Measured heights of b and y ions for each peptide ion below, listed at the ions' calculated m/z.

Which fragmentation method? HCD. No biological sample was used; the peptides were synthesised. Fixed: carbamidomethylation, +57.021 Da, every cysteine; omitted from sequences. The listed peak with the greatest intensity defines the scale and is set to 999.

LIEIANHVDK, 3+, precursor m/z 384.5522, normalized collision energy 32
147.113[744] y1 | 227.175[237] b2 | 249.637[56] y4(2+) | 262.140[477] y2 | 306.659[61] y5(2+) | 342.177[188] y6(2+) | 356.218[64] b3 | 361.208[312] y3 | 398.719[155] y7(2+) | 463.241[56] y8(2+)
498.267[416] y4 | 612.310[359] y5 | 683.347[999] y6 | 796.431[292] y7 | 925.474[109] y8

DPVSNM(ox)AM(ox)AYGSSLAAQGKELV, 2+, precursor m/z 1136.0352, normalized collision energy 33
213.087[719] b2 | 312.155[619] b3 | 399.187[363] b4 | 488.308[423] y4 | 513.230[291] b5 | 545.329[999] y5 | 660.266[510] b6 | 673.388[375] y6 | 731.303[413] b7 | 744.425[611] y7
815.462[488] y8 | 878.338[195] b8 | 949.375[338] b9 | 1112.439[261] b10 | 1159.632[685] y12 | 1322.695[205] y13 | 1393.732[172] y14

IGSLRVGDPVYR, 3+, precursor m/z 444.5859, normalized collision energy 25
171.113[39] b2 | 175.119[8] y1 | 258.145[4] b3 | 264.169[1] b5(2+) | 267.655[33] y4(2+) | 313.703[1] b6(2+) | 325.169[1] y5(2+) | 338.182[14] y2 | 342.214[1] b7(2+) | 399.727[8] b8(2+)
437.251[8] y3 | 448.253[1] b9(2+) | 481.264[8] y8(2+) | 527.330[2] b5 | 534.303[160] y4 | 537.806[22] y9(2+) | 581.322[225] y10(2+) | 609.833[999] y11(2+) | 626.398[1] b6 | 649.330[3] y5
683.420[2] b7 | 706.352[5] y6 | 798.447[15] b8 | 805.420[3] y7 | 895.500[1] b9

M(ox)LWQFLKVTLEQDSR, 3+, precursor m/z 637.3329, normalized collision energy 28
175.119[27] y1 | 253.122[8] y4(2+) | 261.127[273] b2 | 262.151[376] y2 | 317.643[7] y5(2+) | 374.185[34] y6(2+) | 377.178[69] y3 | 424.709[30] y7(2+) | 447.206[245] b3 | 474.243[24] y8(2+)
482.260[42] b7(2+) | 505.237[161] y4 | 531.794[46] b8(2+) | 538.291[135] y9(2+) | 575.265[57] b4 | 582.318[56] b9(2+) | 594.833[99] y10(2+) | 634.279[378] y5 | 638.860[13] b10(2+) | 668.367[232] y11(2+)
703.381[18] b11(2+) | 722.333[75] b5 | 732.396[377] y12(2+) | 747.363[318] y6 | 767.410[8] b12(2+) | 825.436[999] y13(2+) | 835.417[145] b6 | 848.411[402] y7 | 881.978[116] y14(2+) | 947.479[225] y8
963.512[28] b7 | 1062.580[39] b8 | 1075.574[73] y9 | 1163.628[20] b9 | 1188.658[25] y10 | 1276.712[8] b10 | 1335.727[23] y11

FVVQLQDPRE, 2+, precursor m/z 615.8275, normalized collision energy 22
148.060[5] y1 | 247.144[514] b2 | 304.162[10] y2 | 322.654[2] y5(2+) | 346.213[172] b3 | 379.196[4] y6(2+) | 401.214[999] y3 | 443.225[79] y7(2+) | 474.271[177] b4 | 492.759[595] y8(2+)
516.241[203] y4 | 542.293[61] y9(2+) | 542.301[61] b9(2+) | 587.355[212] b5 | 644.300[428] y5 | 715.414[104] b6 | 757.384[365] y6 | 830.441[295] b7 | 885.442[356] y7 | 927.493[2] b8
984.511[369] y8 | 1083.579[14] y9 | 1083.595[14] b9

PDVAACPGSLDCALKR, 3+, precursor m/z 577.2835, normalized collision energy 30
175.119[144] y1 | 213.087[856] b2 | 303.214[59] y2 | 312.155[373] b3 | 324.187[80] y5(2+) | 381.700[66] y6(2+) | 383.193[173] b4 | 416.298[51] y3 | 438.242[67] y7(2+) | 454.230[159] b5
481.758[63] y8(2+) | 487.335[71] y4 | 510.269[69] y9(2+) | 558.795[999] y10(2+) | 614.260[189] b6 | 638.810[473] y11(2+) | 647.366[189] y5 | 674.329[250] y12(2+) | 709.848[432] y13(2+) | 759.382[273] y14(2+)
762.393[292] y6 | 768.334[28] b8 | 816.895[259] y15(2+) | 855.367[32] b9 | 875.477[127] y7 | 962.509[100] y8 | 1019.530[94] y9 | 1083.478[12] b11 | 1116.583[453] y10 | 1276.614[26] y11
1347.651[14] y12

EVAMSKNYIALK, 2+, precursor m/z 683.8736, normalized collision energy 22
147.113[296] y1 | 229.118[203] b2 | 260.197[232] y2 | 300.155[297] b3 | 331.234[243] y3 | 431.196[99] b4 | 444.318[77] y4 | 518.228[60] b5 | 518.760[61] b9(2+) | 534.299[209] y9(2+)
554.279[118] b10(2+) | 569.818[999] y10(2+) | 610.821[42] b11(2+) | 619.352[284] y11(2+) | 646.323[56] b6 | 721.424[223] y6 | 849.519[126] y7 | 923.429[57] b8 | 936.551[436] y8 | 1036.513[145] b9
1067.592[264] y9 | 1107.550[237] b10 | 1138.629[342] y10 | 1220.634[223] b11